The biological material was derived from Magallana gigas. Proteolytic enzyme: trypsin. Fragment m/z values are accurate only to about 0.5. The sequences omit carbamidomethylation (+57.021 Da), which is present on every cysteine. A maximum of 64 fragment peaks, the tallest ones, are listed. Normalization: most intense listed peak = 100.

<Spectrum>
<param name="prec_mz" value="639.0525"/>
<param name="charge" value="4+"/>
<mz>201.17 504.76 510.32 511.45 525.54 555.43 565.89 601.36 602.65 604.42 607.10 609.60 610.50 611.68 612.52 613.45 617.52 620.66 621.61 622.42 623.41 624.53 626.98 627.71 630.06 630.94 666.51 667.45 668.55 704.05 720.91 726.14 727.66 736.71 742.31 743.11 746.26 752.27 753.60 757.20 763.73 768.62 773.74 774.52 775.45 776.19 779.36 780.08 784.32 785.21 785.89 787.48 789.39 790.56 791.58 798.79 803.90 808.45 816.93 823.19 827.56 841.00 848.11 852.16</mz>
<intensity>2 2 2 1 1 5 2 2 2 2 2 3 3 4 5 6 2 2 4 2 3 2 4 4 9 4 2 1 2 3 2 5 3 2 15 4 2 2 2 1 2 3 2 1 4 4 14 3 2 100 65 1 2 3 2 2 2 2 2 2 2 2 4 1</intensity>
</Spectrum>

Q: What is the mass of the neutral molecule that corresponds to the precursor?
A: Applying (m/z − 1.00728) × 4 yields 2552.181 Da.

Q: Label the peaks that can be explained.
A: 668.55 y12++, 726.14 y13++, 848.11 y15++, 742.31 y19+++, 785.21 y20+++, 201.17 b2, 779.36 y20-H2O+++ or y20-NH3+++

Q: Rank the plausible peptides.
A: SLEDREEDEDLLTSMTGELDKK
Confidence in the match: 99%
Competing matches: none close

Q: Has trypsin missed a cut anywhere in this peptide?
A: 2 in total, after R5 and K21.